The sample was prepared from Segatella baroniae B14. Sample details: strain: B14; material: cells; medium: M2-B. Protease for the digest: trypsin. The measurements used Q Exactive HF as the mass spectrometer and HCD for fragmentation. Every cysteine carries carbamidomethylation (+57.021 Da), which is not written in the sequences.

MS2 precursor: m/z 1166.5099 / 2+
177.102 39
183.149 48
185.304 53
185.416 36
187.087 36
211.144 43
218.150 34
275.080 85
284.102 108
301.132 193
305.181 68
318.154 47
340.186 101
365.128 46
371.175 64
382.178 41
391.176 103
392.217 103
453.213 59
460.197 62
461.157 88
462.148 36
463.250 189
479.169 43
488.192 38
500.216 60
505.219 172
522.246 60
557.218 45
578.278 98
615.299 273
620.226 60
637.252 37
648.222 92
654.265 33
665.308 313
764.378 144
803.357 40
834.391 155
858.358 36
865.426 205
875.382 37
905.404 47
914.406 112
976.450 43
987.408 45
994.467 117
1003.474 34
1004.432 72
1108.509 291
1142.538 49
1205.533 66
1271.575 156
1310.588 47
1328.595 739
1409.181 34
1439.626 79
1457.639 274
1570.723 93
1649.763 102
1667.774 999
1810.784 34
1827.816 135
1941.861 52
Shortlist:
1) GFWNCPLEGYNETVSDASSAK, 99%
Formula: C101H146N26O36S; Theoretical neutral mass: 2331.0114 Da; Bonds covered: 17 of 20; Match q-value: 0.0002; Observed mass: 2331.005 Da; Stretches of unproven order: G1-W3, A20-K21
Peak labels:
* 218.150 = y2
* 305.181 = y3
* 392.217 = y4
* 463.250 = y5
* 578.278 = y6
* 665.308 = y7
* 764.378 = y8
* 865.426 = y9
* 994.467 = y10
* 1108.509 = y11
* 1271.575 = y12
* 1328.595 = y13
* 1457.639 = y14
* 1570.723 = y15
* 1667.774 = y16
* 834.391 = y16++
* 1827.816 = y17
* 914.406 = y17++
* 1941.861 = y18
* 391.176 = b3
* 505.219 = b4
* 875.382 = b7
* 1004.432 = b8
* 976.450 = y10-H2O
* 1310.588 = y13-H2O
* 1439.626 = y14-H2O
* 1649.763 = y16-H2O
* 1810.784 = y17-NH3
* 905.404 = y17-H2O++
* 187.087 = b2-H2O
* 488.192 = b4-NH3
* 648.222 = b5-NH3
* 858.358 = b7-NH3
* 987.408 = b8-NH3
* 177.102 = a2
* 183.149 = PL-CO internal
* 211.144 = PL internal
* 275.080 = NC internal
* 340.186 = PLE internal
* 371.175 = CPL internal
* 461.157 = WNC internal
* 500.216 = CPLE internal